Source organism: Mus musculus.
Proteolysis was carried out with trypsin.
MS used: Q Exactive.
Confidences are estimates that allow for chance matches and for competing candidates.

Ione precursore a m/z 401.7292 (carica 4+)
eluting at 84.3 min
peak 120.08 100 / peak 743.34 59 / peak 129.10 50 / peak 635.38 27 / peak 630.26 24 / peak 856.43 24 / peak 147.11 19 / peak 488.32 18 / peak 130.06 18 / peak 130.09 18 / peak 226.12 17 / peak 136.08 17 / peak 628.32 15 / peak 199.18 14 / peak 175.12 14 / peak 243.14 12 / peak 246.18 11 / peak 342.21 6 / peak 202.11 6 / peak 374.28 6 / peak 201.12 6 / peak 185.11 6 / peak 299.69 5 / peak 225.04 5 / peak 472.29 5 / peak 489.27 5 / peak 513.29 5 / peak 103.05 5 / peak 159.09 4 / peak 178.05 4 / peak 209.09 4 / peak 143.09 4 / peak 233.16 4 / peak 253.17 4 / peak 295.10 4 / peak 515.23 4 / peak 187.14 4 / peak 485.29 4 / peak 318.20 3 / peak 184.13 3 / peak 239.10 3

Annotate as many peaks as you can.
y1 +K 147.11
y2 +V 246.18
y3 +K 374.28
y4 +N 488.32
y5 +F 635.38
y5^2+ 318.20
b7 856.43
y1-H2O 129.10
y1-NH3 130.09
a2 199.18
internal-NK 243.14
internal-NKV 342.21
internal-IRGW 513.29
F immonium 120.08
W immonium 159.09

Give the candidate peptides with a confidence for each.
- LIRGWDDLFNKVK - 99%